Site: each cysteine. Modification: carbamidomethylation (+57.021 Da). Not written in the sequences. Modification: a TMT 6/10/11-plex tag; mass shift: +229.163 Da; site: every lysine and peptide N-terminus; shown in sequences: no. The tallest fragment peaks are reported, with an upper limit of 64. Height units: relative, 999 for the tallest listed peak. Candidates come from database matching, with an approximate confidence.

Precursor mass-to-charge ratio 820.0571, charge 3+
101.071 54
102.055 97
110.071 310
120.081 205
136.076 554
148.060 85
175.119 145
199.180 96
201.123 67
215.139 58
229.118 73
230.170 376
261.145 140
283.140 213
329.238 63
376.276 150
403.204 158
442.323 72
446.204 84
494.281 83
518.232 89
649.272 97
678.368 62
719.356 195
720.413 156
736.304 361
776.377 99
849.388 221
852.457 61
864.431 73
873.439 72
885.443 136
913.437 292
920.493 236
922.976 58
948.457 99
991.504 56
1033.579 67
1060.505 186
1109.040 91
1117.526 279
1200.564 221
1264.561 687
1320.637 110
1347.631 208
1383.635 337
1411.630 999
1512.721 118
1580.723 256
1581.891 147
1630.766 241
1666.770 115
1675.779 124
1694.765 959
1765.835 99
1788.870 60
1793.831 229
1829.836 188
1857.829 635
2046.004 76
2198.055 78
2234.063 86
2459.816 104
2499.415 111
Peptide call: GYGPDGHFGM[Oxidation]FPANYVELIE (prob. 90%)
Mods: oxidation on M10 | Molecular formula: C111[13C]4H161N24[15N]O33S | Error: -0.8 ppm | Explained intensity: 47% | Cleavages seen: 9 of 19 | From protein: Drebrin-like protein (DBNL, Q9UJU6) | Residues: 411-430 | Species: Homo sapiens | Observed mass: 2457.149 Da | Order not shown by the fragments: G1-D5, P12-L18
Peak annotations:
101.071 54 unknown
102.055 97 E immonium
110.071 310 H immonium
120.081 205 F immonium
136.076 554 Y immonium
148.060 85 y1
175.119 145 unknown
199.180 96 unknown
201.123 67 unknown
215.139 58 unknown
229.118 73 unknown
230.170 376 whole tag
261.145 140 y2
283.140 213 PAN internal
329.238 63 unknown
376.276 150 unknown
403.204 158 unknown
442.323 72 unknown
446.204 84 PANY internal
494.281 83 unknown
518.232 89 unknown
649.272 97 unknown
678.368 62 unknown
719.356 195 b5
720.413 156 unknown
736.304 361 unknown
776.377 99 b6
849.388 221 unknown
852.457 61 unknown
864.431 73 unknown
873.439 72 unknown
885.443 136 a7
913.437 292 b7
920.493 236 unknown
922.976 58 unknown
948.457 99 unknown
991.504 56 unknown
1033.579 67 unknown
1060.505 186 b8
1109.040 91 unknown
1117.526 279 b9
1200.564 221 b10-CH4SO
1264.561 687 b10
1320.637 110 unknown
1347.631 208 b11-CH4SO
1383.635 337 a11
1411.630 999 b11
1512.721 118 unknown
1580.723 256 unknown
1581.891 147 unknown
1630.766 241 unknown
1666.770 115 unknown
1675.779 124 unknown
1694.765 959 unknown
1765.835 99 unknown
1788.870 60 unknown
1793.831 229 unknown
1829.836 188 unknown
1857.829 635 unknown
2046.004 76 unknown
2198.055 78 unknown
2234.063 86 unknown
2459.816 104 unknown
2499.415 111 unknown

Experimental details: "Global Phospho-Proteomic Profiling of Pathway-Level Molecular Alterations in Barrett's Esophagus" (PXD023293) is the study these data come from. The biological source of the sample is Homo sapiens. The sample: material: esophageal biopsy; multiplexed: Barrett's esophagus, paired adjacent normal and non-Barrett's control biopsies. Digestion of the proteins employed trypsin. The instrument used was Q Exactive HF-X. Fragment peaks have been charge-reduced to 1+ wherever their charge could be determined.